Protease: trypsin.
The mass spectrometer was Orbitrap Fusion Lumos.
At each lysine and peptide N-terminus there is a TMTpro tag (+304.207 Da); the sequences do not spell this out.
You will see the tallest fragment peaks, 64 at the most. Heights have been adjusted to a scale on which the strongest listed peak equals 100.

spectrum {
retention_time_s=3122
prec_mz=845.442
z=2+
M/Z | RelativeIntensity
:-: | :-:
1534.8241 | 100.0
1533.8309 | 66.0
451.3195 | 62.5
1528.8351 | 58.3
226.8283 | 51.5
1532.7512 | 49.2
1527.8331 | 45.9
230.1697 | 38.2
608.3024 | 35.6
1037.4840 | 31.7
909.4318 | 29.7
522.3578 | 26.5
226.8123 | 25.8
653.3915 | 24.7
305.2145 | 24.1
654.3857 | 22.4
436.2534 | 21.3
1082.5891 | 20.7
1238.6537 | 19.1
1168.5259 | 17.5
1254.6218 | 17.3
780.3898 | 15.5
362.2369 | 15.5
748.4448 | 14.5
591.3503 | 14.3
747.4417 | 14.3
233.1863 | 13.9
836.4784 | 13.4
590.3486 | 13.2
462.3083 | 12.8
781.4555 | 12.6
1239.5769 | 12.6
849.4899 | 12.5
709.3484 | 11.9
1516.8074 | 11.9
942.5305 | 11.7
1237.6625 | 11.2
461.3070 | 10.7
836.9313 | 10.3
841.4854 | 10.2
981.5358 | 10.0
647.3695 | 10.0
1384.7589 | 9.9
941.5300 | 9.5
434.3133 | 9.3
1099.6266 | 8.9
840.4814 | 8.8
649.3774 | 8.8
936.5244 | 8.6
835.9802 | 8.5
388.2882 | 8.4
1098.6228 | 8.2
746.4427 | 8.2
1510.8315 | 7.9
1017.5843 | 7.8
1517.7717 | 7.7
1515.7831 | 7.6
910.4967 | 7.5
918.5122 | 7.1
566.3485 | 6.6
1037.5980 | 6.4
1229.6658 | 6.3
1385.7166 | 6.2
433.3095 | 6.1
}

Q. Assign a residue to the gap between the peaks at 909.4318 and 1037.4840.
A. The gap amounts to 128.0522; the matching residue is glutamine (Q) at residue mass 128.0586.

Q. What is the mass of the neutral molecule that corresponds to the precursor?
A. The m/z less the proton mass (1.00728), all multiplied by 2, is 1688.869 Da.

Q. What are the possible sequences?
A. MGDTAEQMAK
Certainty: very strong
Runners-up: none close

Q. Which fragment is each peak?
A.
y1: 451.3195
y2: 522.3578
y3: 653.3915
y4: 781.4555
y5: 910.4967
y6: 981.5358
y7: 1082.5891
y9: 1254.6218
b1: 436.2534
b3: 608.3024
b4: 709.3484
b5: 780.3898
b6: 909.4318
b7: 1037.4840
b8: 1168.5259
b9: 1239.5769
y1-H2O: 433.3095
precursor-NH3^2: 836.9313
whole tag: 305.2145

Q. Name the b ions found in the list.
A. b1, b3, b4, b5, b6, b7, b8 and b9.

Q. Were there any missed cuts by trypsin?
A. Missed cleavages: none.